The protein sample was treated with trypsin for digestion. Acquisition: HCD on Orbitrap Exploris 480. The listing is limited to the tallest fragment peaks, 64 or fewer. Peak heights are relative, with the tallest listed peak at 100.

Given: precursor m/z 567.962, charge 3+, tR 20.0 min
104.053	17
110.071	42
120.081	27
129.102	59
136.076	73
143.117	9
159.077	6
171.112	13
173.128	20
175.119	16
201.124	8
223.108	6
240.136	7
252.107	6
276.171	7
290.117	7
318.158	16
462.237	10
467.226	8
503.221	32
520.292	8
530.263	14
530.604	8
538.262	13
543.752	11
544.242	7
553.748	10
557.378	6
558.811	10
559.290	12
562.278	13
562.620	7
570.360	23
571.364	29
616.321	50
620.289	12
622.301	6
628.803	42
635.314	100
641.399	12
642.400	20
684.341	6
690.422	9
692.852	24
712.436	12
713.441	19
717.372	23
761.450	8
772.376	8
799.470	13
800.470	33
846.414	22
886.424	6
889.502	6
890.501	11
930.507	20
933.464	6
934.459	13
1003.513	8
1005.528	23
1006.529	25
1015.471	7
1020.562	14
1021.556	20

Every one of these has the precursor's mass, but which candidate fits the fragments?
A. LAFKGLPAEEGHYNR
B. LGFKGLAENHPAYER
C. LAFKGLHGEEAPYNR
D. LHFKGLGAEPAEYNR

Choice B, LGFKGLAENHPAYER. Matched b and y ions per candidate: 1 for A, 13 for B, 1 for C and 1 for D.

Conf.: almost certain, 99%
Fragment ions:
| m/z | ion |
|---|---|
| 110.07 | imm H |
| 120.08 | imm F |
| 136.08 | imm Y |
| 143.12 | a2 |
| 171.11 | b2 |
| 175.12 | y1 |
| 252.11 | int. NH |
| 276.17 | int. FK |
| 318.16 | y5^2 |
| 462.24 | y12^3 |
| 467.23 | y3 |
| 530.26 | y14^3 |
| 538.26 | y4 |
| 543.75 | y9^2 |
| 562.28 | precursor-17^3 |
| 620.29 | y11-17^2 |
| 628.80 | y11^2 |
| 635.31 | y5 |
| 684.34 | y12-17^2 |
| 692.85 | y12^2 |
| 772.38 | y6 |
| 886.42 | y7 |
| 930.51 | b9 |
| 1015.47 | y8 |
Likely co-fragmented peptide: TGMETPACGLR [z=2] - b2 159.08, b3 290.12, y6 616.32, y7 717.37, y8 846.41